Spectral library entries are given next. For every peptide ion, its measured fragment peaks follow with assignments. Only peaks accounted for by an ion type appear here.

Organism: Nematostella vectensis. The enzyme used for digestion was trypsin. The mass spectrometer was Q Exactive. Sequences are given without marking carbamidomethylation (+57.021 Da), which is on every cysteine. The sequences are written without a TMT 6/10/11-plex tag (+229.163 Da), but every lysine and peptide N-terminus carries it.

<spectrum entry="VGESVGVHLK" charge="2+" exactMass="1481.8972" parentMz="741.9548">
<moz>110.071 301.242 329.237 376.275 386.258 487.312 489.364 497.784 515.308 577.847 602.342 626.426 673.417 701.413 725.497 758.435 782.519 829.510 857.506 881.591 966.573 968.626 994.570 1107.650 1154.696</moz>
<I>36.8 34.2 34.3 100.0 14.4 10.8 54.9 10.4 32.6 6.7 26.6 58.5 14.5 23.9 8.6 46.0 38.2 15.6 52.7 11.0 9.1 25.6 43.3 15.4 39.0</I>
<ann>"immonium H" "a1" "b1" "y1" "b2" "a3" "y2" "b8 2+" "b3" "y9 2+" "b4" "y3" "a5" "b5" "y4" "b6" "y5" "a7" "b7" "y6" "a8" "y7" "b8" "b9" "y9"</ann>
</spectrum>
Assignment confidence: very strong

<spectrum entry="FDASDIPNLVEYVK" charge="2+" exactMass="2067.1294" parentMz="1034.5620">
<moz>120.079 136.074 212.100 230.167 325.183 349.239 376.271 377.234 424.250 464.265 475.338 492.259 535.304 553.291 563.295 622.330 638.399 650.326 716.351 747.340 749.429 765.351 767.440 850.441 866.506 878.434 975.483 979.591 1089.527 1093.631 1190.683 1202.610 1301.679 1303.768 1430.719</moz>
<I>2.8 4.9 14.3 56.8 10.5 5.9 42.8 10.9 4.3 2.3 15.6 37.7 2.0 4.7 8.7 1.7 21.0 6.2 3.9 3.2 2.0 100.0 16.6 5.2 7.3 40.3 2.1 2.9 6.2 2.0 25.1 7.0 2.6 6.0 3.2</I>
<ann>"immonium F" "immonium Y" "internal-PN" "cleaved tag" "internal-IPN" "a1" "y1" "b1" "internal-PNLV" "a2" "y2" "b2" "a3" "internal-PNLVE" "b3" "a4" "y3" "b4" "internal-PNLVEY" "b5-H2O" "y4-H2O" "b5" "y4" "a6" "y5" "b6" "b7" "y6" "b8" "y7" "y8" "b9" "b10" "y9" "b11"</ann>
</spectrum>
Assignment confidence: very strong

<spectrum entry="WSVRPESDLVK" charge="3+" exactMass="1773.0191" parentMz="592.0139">
<moz>102.055 112.087 199.107 227.102 230.169 376.274 388.253 416.248 429.160 475.342 503.279 588.426 602.348 703.453 730.452 741.421 758.448 790.484 838.473 956.548 984.542 1016.578 1169.576 1186.600 1299.683 1358.778 1370.755 1398.753</moz>
<I>7.5 7.4 8.3 11.7 89.3 81.3 5.6 12.7 9.9 36.2 16.5 49.8 12.6 10.8 6.1 34.7 27.2 19.8 5.3 7.7 15.3 25.2 8.5 100.0 13.5 17.7 7.7 15.3</I>
<ann>"immonium E" "immonium R-NH3" "internal-PE-CO" "internal-PE" "cleaved tag" "y1" "a1" "b1" "internal-PESD" "y2" "b2" "y3" "b3" "y4" "a4" "b4-NH3" "b4" "y5" "b5-NH3" "a6" "b6" "y7" "b8-NH3" "b8" "b9" "y10" "a10" "b10"</ann>
</spectrum>
Assignment confidence: very strong

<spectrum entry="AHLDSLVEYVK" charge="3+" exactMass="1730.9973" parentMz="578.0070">
<moz>102.055 110.071 136.075 173.128 185.164 201.122 203.065 213.159 229.117 230.169 238.175 265.117 273.211 293.112 298.138 301.206 316.149 359.248 376.274 392.180 410.270 438.264 475.342 523.353 551.348 638.405 666.374 725.411 735.396 749.436 753.406 767.447 838.495 848.479 866.490 866.499 937.564 965.558 1094.601</moz>
<I>2.9 4.7 18.4 2.4 2.0 7.4 2.8 1.2 8.3 17.7 1.3 4.8 1.1 2.2 2.7 6.0 2.9 1.3 58.5 1.5 8.0 35.6 38.5 1.5 12.4 33.2 73.0 11.5 85.2 7.2 100.0 30.3 22.7 27.2 15.4 15.5 2.7 6.8 6.1</I>
<ann>"immonium E" "immonium H" "immonium Y" "internal-SL-CO" "internal-LV-CO" "internal-SL" "internal-DS" "internal-LV" "internal-LD" "cleaved tag" "y2 2+" "internal-EY-CO" "a1" "internal-EY" "internal-LDS-H2O" "b1" "internal-LDS" "y1-NH3" "y1" "internal-VEY" "a2" "b2" "y2" "a3" "b3" "y3" "b4" "a5" "b5-H2O" "y4-H2O" "b5" "y4" "a6" "b6-H2O" "b6" "precursor 2+" "a7" "b7" "b8"</ann>
</spectrum>
Assignment confidence: very strong